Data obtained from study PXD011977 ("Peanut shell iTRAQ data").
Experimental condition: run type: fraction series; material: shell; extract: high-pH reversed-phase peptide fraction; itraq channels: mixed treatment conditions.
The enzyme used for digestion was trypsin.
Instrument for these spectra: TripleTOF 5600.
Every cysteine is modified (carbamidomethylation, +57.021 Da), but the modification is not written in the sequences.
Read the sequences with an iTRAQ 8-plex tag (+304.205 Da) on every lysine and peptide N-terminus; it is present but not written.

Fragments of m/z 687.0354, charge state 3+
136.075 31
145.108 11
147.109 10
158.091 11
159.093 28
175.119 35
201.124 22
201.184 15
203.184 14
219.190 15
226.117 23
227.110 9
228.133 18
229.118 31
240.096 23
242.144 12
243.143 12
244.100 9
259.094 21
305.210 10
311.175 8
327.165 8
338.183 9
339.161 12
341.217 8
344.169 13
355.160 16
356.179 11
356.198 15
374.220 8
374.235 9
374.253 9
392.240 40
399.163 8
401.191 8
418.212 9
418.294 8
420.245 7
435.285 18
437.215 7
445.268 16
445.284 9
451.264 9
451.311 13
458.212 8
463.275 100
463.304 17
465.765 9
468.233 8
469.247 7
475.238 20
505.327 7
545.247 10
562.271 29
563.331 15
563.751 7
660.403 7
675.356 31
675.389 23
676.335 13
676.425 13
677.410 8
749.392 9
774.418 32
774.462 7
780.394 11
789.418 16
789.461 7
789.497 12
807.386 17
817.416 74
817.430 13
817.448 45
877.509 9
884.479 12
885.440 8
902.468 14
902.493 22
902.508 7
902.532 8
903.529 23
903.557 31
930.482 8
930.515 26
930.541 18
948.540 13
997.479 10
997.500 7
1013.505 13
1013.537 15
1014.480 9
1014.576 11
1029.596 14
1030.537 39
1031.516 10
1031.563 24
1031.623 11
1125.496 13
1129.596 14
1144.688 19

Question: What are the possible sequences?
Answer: SAPQELVQQVLSGGWR
Match probability: 99%
Competing matches: none

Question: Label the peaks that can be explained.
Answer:
m/z 175.12: y1 +R
m/z 418.21: y3 +GW
m/z 475.24: y4 +G
m/z 562.27: y5 +S
m/z 675.36: y6 +L
m/z 338.18: y6²⁺
m/z 774.42: y7 +V
m/z 902.49: y8 +Q
m/z 1030.54: y9 +Q
m/z 1129.60: y10 +V
m/z 392.24: b1 +S
m/z 463.28: b2 +A
m/z 817.43: b5 +PQE
m/z 930.52: b6 +L
m/z 1029.60: b7 +V
m/z 158.09: y1-NH3
m/z 344.17: y2-NH3
m/z 401.19: y3-NH3
m/z 458.21: y4-NH3
m/z 545.25: y5-NH3
m/z 884.48: y8-H2O
m/z 885.44: y8-NH3
m/z 1013.51: y9-NH3
m/z 445.27: b2-H2O
m/z 435.29: a2
m/z 341.22: internal LVQ
m/z 355.16: internal PQE
m/z 159.09: immonium W
m/z 305.21: whole tag

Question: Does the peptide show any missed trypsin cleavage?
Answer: No.